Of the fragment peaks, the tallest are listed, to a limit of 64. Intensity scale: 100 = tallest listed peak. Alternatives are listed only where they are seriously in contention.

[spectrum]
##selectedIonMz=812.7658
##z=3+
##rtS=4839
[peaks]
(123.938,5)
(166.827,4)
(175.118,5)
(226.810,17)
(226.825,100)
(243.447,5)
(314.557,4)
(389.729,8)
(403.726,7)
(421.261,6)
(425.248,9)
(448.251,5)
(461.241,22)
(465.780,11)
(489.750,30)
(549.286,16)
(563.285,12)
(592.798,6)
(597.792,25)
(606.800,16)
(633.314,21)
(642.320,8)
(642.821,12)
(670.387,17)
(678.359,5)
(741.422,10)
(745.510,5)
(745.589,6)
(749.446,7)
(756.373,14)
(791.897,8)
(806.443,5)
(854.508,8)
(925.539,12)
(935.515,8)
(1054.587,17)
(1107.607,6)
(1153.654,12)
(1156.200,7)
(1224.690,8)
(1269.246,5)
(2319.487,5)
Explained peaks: b7^2 489.750, b9-H2O^2 597.792, b6^2 461.241, b10-H2O^2 633.314, y6 670.387, y10 1054.587, b9^2 606.800, b12^2 756.373, y11 1153.654, b8^2 563.285, y9 925.539, b10^2 isotope 642.821, y7 741.422, b13^2 791.897, y12 1224.690, y8 854.508, b10^2 642.320, b5^2 403.726, b5 806.443, y1 175.118
Best candidate: [TMTpro]-GPLD[Dehydrated]HDGFSAVEAIAPGVIER
Confidence: fair, 80%
Other possibilities: something else (speculative, 20%)
Measured neutral mass: 2435.276 Da

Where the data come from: The proteins underwent trypsin digestion. What were the spectra measured on? Orbitrap Fusion Lumos.